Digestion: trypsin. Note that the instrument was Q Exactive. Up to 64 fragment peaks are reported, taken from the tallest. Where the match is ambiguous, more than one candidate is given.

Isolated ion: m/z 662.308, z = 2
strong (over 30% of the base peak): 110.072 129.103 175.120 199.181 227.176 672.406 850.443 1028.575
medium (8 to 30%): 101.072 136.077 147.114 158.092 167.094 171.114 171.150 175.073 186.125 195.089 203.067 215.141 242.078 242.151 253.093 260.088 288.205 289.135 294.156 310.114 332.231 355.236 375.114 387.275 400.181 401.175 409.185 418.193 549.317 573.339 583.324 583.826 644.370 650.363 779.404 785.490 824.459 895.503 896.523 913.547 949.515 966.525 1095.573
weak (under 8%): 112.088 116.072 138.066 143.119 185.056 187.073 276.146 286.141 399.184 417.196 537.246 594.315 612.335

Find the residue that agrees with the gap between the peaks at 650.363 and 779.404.
Difference 129.041, in line with glutamate (E) (residue mass 129.043).

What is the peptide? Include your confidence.
DSGDVAETGFAVR [90%]

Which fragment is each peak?
175.120 y1+; 549.317 y5+; 650.363 y6+; 779.404 y7+; 850.443 y8+; 949.515 y9+; 203.067 b2+; 260.088 b3+; 375.114 b4+; 158.092 y1-NH3+; 185.056 b2-H2O+; 242.078 b3-H2O+; 175.073 a2+; 286.141 internal DVA; 112.088 imm R-NH3

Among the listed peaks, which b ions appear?
b2, b3 and b4.

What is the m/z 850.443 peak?
m/z 850.443 represents y8+, namely the last 8 residues (AETGFAVR), charge 1+.

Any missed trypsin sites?
No missed sites.